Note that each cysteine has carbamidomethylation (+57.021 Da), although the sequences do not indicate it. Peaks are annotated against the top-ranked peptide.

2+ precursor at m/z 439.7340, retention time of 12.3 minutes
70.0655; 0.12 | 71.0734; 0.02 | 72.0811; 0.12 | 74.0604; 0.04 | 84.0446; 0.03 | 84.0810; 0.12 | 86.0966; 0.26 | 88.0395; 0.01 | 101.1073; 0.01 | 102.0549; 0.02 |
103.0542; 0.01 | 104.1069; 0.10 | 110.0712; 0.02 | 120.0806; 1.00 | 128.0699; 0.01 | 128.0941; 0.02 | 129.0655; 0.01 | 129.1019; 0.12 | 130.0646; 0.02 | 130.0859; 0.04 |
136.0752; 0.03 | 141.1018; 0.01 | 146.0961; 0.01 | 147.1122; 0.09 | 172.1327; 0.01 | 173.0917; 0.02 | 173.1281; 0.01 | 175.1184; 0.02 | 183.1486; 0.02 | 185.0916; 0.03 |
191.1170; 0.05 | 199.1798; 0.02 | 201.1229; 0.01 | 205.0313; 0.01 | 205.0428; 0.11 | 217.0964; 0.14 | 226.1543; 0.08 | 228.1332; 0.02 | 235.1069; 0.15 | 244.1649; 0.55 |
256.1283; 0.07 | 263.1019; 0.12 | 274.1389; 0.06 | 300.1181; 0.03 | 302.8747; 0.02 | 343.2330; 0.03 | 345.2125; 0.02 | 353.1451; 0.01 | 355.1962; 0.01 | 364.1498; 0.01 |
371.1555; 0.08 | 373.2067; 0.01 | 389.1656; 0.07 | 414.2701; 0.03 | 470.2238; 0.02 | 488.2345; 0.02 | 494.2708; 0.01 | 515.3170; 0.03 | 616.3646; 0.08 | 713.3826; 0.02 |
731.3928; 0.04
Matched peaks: y1 147.11; y2 244.16; y3 343.23; y4 414.27; y5 515.32; y6 616.36; y7 731.39; b2 263.10; b3 364.15; y1-H2O 129.10; y1-NH3 130.09; y2-H2O 226.15; y7-H2O 713.38; a2 235.11; internal TA 173.09; internal TTA-H2O 256.13; internal TTA 274.14; internal TTAV 373.21; internal N(+0.98)TTA 389.17; P immonium 70.07; V immonium 72.08; T immonium 74.06; K-NH3 immonium 84.08; K immonium 101.11; F immonium 120.08
Top hit: FN(+0.98)TTAVPK, probability 99%
Modifications: deamidation on N2
Monoisotopic mass: 877.4545 Da
Error: -1.2 ppm
Intensity explained: 71%
Protein: Myozenin-2 (Myoz2, Q9JJW5)
Protein's organism: Mus musculus

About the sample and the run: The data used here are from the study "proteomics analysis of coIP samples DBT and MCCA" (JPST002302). This one is from Mus musculus. Heart lysates in RIPA buffer immunoprecipitated with anti-DBT, anti-MCCA or IgG on protein G beads; tryptic peptides analysed label-free by nanoLC C18 on Q Exactive HF, positive ESI, data-dependent acquisition. Conditions of this sample: treatment: anti-MCCA antibody pull-down. The digest was prepared with trypsin. Fragmentation was carried out by HCD.